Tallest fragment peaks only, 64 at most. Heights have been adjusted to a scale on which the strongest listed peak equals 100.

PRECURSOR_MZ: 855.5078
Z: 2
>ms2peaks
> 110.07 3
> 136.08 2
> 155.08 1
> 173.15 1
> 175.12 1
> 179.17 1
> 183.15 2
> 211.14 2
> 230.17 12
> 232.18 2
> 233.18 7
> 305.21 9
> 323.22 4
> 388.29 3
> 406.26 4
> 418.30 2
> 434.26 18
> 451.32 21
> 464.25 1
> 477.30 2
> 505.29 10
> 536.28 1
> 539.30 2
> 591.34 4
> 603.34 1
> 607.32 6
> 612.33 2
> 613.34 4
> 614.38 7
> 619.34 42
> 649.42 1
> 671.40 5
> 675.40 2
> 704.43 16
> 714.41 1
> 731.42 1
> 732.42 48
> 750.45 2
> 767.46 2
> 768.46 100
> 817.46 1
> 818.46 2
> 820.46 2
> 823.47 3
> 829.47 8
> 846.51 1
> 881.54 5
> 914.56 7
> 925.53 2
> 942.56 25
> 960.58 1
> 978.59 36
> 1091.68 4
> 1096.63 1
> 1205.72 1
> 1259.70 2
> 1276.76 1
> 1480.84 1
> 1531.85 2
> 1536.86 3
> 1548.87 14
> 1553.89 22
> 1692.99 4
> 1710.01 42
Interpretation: (tmtpro)-EANLPLPGYK(tmtpro)
Chance of being right: 0.99
Calculated monoisotopic mass: 1709.0009 Da | Mass error: +0.1 ppm | Protein: Plastin-3 (PLS3, A0A9F2PLN9) | Observed mass: 1709.001 Da | Stretches of unproven order: none
Peaks accounted for: 136.08 imm(Y), 155.08 internal PG, 183.15 internal LP-CO, 211.14 internal LP, 305.21 intact tag, 406.26 a1, 434.26 b1, 451.32 y1, 477.30 a2, 505.29 b2, 591.34 a3, 614.38 y2, 619.34 b3, 671.40 y3, 704.43 a4, 714.41 b4-H2O, 732.42 b4, 750.45 y4-H2O, 768.46 y4, 829.47 b5, 846.51 precursor-H2O²⁺, 881.54 y5, 914.56 a6, 925.53 b6-NH3, 942.56 b6, 978.59 y6, 1091.68 y7, 1096.63 b8, 1205.72 y8, 1259.70 b9, 1276.76 y9, 1710.01 precursor

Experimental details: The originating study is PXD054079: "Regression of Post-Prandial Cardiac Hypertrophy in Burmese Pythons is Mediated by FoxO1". The sample is from Python bivittatus. Cleavage enzyme: trypsin. Spectrometer: Q Exactive HF-X. These are deconvoluted peaks, so an ion of higher charge, the precursor included, can appear at its 1+ m/z.